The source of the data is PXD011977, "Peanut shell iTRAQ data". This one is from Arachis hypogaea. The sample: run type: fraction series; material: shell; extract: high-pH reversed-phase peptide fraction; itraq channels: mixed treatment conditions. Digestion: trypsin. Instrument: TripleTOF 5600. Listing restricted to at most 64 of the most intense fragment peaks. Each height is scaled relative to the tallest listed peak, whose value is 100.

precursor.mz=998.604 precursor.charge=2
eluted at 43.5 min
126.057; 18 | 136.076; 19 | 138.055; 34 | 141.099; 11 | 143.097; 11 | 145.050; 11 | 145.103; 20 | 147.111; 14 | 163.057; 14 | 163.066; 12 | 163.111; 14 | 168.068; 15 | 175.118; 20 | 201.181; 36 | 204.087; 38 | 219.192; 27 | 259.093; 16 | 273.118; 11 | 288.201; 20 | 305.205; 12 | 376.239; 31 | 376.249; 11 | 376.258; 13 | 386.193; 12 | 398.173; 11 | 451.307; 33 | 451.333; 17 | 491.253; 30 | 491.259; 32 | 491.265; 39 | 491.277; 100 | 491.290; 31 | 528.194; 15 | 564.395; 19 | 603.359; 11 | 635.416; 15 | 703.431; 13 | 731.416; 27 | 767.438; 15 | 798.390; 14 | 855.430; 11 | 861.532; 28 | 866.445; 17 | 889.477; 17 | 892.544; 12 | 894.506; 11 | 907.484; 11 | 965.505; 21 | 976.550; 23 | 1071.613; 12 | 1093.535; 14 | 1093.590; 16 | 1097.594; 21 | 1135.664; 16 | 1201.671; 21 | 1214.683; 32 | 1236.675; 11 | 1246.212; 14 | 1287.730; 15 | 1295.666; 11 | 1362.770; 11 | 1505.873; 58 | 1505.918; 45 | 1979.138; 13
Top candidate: [+304.2054]-ADPK[+304.2054]DEFLALLR
Confidence: 99%
Lower-ranked matches: none
Chemical formula: C77[13C]14H150N22[15N]2O25
Backbone bonds with an ion: 6 of 11
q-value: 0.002
Observed mass: 1995.193 Da
Order taken from the database: P3-K4, E6-L10
Assigned peaks:
175.118 y_1
288.201 y_2
376.249 b_1
491.277 b_2
861.532 y_7
976.550 y_8
1135.664 b_5
1505.918 y_10